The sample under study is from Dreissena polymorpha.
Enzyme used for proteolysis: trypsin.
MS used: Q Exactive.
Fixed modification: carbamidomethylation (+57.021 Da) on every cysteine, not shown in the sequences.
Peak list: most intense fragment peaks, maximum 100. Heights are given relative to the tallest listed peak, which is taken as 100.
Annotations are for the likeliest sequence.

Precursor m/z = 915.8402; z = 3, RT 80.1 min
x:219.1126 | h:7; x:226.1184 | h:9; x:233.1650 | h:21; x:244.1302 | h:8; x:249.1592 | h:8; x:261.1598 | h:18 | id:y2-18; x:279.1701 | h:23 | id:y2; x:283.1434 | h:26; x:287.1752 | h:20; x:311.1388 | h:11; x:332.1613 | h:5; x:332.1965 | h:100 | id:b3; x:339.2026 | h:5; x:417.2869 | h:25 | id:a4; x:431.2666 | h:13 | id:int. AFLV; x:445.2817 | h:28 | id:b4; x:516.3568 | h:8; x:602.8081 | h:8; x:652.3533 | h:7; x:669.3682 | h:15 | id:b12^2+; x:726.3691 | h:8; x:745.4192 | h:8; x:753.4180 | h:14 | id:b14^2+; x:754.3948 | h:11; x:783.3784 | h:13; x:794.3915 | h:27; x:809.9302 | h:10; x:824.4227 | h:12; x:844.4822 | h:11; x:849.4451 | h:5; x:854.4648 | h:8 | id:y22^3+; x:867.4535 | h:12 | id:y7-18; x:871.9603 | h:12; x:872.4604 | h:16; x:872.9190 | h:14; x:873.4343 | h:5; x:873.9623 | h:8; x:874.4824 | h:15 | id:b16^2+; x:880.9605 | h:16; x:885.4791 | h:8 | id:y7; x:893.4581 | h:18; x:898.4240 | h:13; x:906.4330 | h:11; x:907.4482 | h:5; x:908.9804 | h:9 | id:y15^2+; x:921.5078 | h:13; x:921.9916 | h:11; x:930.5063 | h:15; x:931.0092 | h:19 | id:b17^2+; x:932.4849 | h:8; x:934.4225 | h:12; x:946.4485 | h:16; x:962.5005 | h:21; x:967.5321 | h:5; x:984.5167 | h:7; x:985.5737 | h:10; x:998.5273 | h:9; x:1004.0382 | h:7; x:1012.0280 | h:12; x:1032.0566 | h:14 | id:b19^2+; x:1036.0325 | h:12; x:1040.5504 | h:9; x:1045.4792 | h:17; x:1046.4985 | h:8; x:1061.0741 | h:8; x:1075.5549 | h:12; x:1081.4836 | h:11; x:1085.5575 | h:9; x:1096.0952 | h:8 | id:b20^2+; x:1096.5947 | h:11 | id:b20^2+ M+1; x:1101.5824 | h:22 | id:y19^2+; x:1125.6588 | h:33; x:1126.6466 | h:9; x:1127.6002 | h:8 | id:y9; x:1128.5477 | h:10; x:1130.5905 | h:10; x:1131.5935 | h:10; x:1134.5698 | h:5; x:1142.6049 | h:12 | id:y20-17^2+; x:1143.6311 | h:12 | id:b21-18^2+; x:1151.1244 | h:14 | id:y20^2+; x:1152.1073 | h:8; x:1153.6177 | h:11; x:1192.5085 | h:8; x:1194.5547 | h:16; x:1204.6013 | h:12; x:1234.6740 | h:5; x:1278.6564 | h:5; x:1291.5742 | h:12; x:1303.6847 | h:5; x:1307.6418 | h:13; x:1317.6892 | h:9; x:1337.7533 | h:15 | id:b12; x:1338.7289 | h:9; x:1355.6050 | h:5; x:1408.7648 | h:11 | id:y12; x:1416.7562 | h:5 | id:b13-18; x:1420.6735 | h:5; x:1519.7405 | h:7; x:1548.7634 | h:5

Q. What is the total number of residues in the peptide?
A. 24 residues.

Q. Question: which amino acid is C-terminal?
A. L/I, leucine or isoleucine.

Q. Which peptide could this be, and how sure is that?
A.
1) LAFLVGQSIHRDPAIELSDKLYFL: secure